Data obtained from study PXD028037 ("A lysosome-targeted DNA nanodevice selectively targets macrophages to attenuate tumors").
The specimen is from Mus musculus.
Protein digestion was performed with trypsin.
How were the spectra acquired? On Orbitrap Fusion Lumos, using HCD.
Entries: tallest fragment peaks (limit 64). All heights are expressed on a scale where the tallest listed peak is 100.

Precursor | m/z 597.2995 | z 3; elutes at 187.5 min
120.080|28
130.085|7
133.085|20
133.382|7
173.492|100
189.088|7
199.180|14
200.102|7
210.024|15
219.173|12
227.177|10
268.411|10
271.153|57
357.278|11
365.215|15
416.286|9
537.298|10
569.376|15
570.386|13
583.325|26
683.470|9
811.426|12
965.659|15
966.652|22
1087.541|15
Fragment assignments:
immonium F: 120.080
y1-NH3: 130.085
b2: 189.088
y3: 365.215
y5: 583.325
y7: 811.426
y9: 1087.541
Shortlist: {"STAAQIMFEEVFAFAK": "90%"}
Modifications: none
Chemical formula: C83H124N18O24S
Monoisotopic mass: 1788.8757 Da
Bond coverage: 5 of 15
Protein's organism: Mus musculus
Precursor neutral mass: 1788.877 Da
Order taken from the database: S1-T2, A3-M7, F8-E9, E10-V11, F12-A13, F14-K16